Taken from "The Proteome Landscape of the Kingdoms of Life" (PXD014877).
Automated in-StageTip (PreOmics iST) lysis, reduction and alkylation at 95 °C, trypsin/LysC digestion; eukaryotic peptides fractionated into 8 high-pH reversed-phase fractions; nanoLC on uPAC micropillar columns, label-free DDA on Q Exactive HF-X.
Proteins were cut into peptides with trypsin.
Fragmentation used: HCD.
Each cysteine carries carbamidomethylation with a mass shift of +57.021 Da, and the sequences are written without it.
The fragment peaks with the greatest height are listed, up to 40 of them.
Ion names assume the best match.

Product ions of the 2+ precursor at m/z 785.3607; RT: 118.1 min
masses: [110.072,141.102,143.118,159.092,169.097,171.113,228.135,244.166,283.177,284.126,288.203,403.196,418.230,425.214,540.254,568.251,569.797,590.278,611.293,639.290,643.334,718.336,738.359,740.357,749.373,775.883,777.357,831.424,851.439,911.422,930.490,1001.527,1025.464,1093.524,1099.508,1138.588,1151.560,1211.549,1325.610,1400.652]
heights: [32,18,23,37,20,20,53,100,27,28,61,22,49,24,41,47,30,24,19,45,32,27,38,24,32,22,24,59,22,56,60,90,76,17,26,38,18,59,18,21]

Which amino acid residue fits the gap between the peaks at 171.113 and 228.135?
They sit 57.022 apart, and that matches glycine (G) (residue mass 57.021).

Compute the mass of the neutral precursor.
1568.707 Da, i.e. (m/z − 1.00728) × 2.

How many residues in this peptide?
A total of 14 residues.

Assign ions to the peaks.
1025.46 = y9, 1211.55 = y10, 911.42 = y8, 228.14 = b3, 159.09 = imm W, 740.36 = y6, 425.21 = y3, 143.12 = a2, 171.11 = b2

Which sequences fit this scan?
GIGMWNGNSLDYSR [0.99]

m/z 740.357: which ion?
The ion at m/z 740.357 is y6, corresponding to the last 6 residues (SLDYSR), charge 1+.